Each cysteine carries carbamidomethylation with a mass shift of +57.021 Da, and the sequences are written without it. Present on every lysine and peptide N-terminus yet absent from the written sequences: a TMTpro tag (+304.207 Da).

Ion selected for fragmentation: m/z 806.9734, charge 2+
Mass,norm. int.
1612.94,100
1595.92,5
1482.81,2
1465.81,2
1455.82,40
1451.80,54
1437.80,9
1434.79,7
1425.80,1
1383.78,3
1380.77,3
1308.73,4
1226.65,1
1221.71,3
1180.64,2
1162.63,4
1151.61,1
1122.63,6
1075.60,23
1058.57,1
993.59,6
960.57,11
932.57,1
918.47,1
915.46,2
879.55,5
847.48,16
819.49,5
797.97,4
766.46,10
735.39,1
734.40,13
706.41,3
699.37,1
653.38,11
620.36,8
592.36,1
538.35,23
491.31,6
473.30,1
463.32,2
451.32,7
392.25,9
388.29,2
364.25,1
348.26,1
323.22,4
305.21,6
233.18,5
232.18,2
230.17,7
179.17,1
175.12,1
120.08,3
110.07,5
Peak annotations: y(1) = 451.32 | y(2) = 538.35 | y(3) = 653.38 | y(4) = 766.46 | y(5) = 879.55 | y(6) = 993.59 | y(7) = 1122.63 | y(8) = 1221.71 | b(1) = 392.25 | b(2) = 491.31 | b(3) = 620.36 | b(4) = 734.40 | b(5) = 847.48 | b(6) = 960.57 | b(7) = 1075.60 | b(8) = 1162.63 | b(2)-H2O = 473.30 | b(7)-NH3 = 1058.57 | a(1) = 364.25 | a(2) = 463.32 | a(3) = 592.36 | a(4) = 706.41 | a(5) = 819.49 | a(6) = 932.57 | p-H2O 2+ = 797.97 | p = 1612.94 | whole tag = 305.21
Ranking:
* SVENLLDSK	99%
Monoisotopic mass: 1611.9329 Da; Bonds covered: 8 of 8; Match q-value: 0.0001; Source protein: Ubiquitin carboxyl-terminal hydrolase 8 (Usp8, D3ZN39); Position in protein: 153-161; Organism: Rattus norvegicus; Neutral mass: 1611.932 Da; Order not fixed by the main ion series: none

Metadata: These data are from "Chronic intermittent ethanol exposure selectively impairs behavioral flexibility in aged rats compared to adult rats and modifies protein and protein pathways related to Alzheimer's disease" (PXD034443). Sample origin: Rattus norvegicus. Sample details: material: hippocampus; time: aged (70 weeks old at start); tmt mix: ethanol gavage and water gavage rats; fraction: 3. Peptides were produced with trypsin as the protease. The peptides were measured on Q Exactive HF.